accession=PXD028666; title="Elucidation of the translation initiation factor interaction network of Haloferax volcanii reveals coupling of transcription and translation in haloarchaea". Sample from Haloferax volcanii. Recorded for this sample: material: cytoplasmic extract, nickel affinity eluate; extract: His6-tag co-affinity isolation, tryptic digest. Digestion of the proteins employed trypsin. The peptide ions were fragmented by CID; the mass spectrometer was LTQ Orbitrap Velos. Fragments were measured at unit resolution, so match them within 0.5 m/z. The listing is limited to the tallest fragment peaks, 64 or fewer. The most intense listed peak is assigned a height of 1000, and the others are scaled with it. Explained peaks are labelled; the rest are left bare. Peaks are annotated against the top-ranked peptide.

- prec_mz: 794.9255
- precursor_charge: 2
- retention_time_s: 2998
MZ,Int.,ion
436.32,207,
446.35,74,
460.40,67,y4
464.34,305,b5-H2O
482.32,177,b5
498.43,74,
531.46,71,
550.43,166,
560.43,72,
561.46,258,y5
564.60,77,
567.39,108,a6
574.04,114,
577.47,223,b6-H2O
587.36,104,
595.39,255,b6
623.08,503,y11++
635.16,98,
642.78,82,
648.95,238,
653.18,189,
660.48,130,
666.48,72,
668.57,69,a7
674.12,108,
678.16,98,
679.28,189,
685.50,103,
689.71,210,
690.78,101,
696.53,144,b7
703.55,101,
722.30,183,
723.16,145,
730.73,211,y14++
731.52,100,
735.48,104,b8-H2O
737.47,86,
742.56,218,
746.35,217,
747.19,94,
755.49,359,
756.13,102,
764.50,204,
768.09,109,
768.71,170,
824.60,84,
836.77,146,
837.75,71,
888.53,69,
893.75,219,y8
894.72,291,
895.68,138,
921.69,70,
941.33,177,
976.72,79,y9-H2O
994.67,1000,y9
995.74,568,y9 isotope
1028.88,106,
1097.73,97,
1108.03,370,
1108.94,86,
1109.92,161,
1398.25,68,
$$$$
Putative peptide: EGGTHLTGFKTALTR
Estimated probability: 0.99
Alternative assignments: n/a
PTMs: none | Elemental formula: C69H113N21O22 | Mass error: -0.3 ppm | Share of listed intensity explained: 39% | Bond coverage: 7 of 14 | Protein: DNA gyrase subunit B (gyrB, D4GZ01) | Taxon: Haloferax volcanii | Precursor neutral mass: 1587.836 Da | Order not fixed by the main ion series: G2-T4, G8-K10, A12-R15